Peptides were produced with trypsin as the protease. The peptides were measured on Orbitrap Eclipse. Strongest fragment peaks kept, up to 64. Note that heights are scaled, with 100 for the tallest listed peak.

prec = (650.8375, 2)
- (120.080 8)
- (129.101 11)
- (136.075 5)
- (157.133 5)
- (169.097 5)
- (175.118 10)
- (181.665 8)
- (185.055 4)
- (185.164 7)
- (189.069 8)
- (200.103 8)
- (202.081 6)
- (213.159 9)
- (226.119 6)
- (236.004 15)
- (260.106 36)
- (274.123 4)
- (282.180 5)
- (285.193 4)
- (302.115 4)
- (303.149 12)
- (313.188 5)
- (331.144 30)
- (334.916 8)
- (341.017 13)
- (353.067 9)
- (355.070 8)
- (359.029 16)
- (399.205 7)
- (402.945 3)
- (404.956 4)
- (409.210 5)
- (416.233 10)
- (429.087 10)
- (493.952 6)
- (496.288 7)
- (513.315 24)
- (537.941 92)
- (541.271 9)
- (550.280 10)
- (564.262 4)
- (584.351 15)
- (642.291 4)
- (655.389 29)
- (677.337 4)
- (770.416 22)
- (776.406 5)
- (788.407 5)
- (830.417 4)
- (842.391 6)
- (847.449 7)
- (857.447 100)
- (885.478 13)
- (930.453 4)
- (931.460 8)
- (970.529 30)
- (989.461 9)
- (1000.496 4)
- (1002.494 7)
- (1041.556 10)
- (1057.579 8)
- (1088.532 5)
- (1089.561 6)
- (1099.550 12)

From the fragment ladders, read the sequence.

The precursor's neutral mass is 1299.660 Da, given m/z 650.8375 and charge 2+.

Here is the y series, read from the C-terminus and starting from water plus a proton (19.018):
y1 175.118: +156.100 = R
y(n) 513.315: +338.197 = a gap, left open
y(n) 584.351: +71.036 = A
y(n) 655.389: +71.038 = A
y(n) 770.416: +115.027 = D
y(n) 857.447: +87.031 = S
y(n) 970.529: +113.082 = L/I
Final y -> MH+: 330.14 = a gap, left open

b fragments, read from the N-terminus, starting with one proton (1.007):
b2 189.069: +188.062 = possibly G + M, or S + T
b3 260.106: +71.037 = A
b4 331.144: +71.038 = A

Together the steps give [188.062]AALSDAA[338.197]R, with each open stretch written as its mass. L stands for leucine or isoleucine, which have the same mass.

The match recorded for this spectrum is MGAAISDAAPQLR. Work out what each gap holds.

MG weighs 188.062, for the gap of 188.062.
PQL weighs 338.195, for the gap of 338.197.
Peptide mass: 1299.661 Da (calculated).

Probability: 0.99
Marked peaks: y(1) = 175.118 | y(4) = 513.315 | y(5) = 584.351 | y(6) = 655.389 | y(7) = 770.416 | y(8) = 857.447 | y(9) = 970.529 | b(2) = 189.069 | b(3) = 260.106 | b(4) = 331.144 | y(4)-NH3 = 496.288 | a(4) = 303.149 | int AP = 169.097 | int GAA = 200.103 | int PQ = 226.119 | int GAAI = 313.188